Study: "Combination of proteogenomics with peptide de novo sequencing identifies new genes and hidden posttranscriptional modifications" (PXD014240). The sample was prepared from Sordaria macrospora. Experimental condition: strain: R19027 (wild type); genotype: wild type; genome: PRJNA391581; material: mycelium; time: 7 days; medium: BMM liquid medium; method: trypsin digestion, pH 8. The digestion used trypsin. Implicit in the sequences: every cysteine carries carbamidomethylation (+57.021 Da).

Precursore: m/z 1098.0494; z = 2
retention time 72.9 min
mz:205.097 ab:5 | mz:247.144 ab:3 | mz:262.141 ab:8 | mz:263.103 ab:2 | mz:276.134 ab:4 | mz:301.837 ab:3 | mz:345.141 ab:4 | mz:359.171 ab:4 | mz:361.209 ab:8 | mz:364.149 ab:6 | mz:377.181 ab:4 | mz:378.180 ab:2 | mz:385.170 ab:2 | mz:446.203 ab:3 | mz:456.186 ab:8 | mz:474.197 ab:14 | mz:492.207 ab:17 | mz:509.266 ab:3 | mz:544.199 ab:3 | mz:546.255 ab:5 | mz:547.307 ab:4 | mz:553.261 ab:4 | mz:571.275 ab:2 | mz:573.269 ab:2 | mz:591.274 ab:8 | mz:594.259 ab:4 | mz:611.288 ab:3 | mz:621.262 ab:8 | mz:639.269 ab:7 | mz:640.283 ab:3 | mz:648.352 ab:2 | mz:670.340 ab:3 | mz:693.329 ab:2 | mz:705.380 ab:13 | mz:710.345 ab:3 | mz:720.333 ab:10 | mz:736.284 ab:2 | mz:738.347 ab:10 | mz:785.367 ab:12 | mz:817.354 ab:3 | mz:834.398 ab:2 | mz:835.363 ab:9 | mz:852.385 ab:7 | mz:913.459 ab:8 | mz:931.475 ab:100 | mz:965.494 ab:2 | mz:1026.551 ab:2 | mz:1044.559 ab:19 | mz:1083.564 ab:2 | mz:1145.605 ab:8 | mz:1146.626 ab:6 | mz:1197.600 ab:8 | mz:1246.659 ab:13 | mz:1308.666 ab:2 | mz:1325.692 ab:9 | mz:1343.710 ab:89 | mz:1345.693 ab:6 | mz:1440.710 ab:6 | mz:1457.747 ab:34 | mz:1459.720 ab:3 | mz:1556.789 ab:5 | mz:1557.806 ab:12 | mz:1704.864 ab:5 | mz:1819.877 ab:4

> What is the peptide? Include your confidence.
FGATDFVNPTTLPEGTSVVDK
Chance of being right: 0.99

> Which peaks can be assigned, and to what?
262.14 -> y2 +DK; 361.21 -> y3 +V; 547.31 -> y5 +SV; 648.35 -> y6 +T; 705.38 -> y7 +G; 931.48 -> y9 +PE; 1044.56 -> y10 +L; 1145.61 -> y11 +T; 1246.66 -> y12 +T; 1343.71 -> y13 +P; 1457.75 -> y14 +N; 1556.79 -> y15 +V; 205.10 -> b2 +FG; 276.13 -> b3 +A; 377.18 -> b4 +T; 492.21 -> b5 +D; 639.27 -> b6 +F; 738.35 -> b7 +V; 852.39 -> b8 +N; 913.46 -> y9-H2O; 1026.55 -> y10-H2O; 1325.69 -> y13-H2O; 1440.71 -> y14-NH3; 359.17 -> b4-H2O; 474.20 -> b5-H2O; 621.26 -> b6-H2O; 720.33 -> b7-H2O; 835.36 -> b8-NH3; 247.14 -> internal FV; 263.10 -> internal DF; 345.14 -> internal GATD; 364.15 -> internal TDF; 385.17 -> internal PEGT; 571.28 -> internal PEGTSV

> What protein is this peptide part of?
S-(hydroxymethyl)glutathione dehydrogenase (SMACR_06557, A0A8S8ZYN4), residues 238 to 258.

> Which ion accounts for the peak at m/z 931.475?
m/z 931.475 is y9: the last 9 residues (PEGTSVVDK), charge 1+.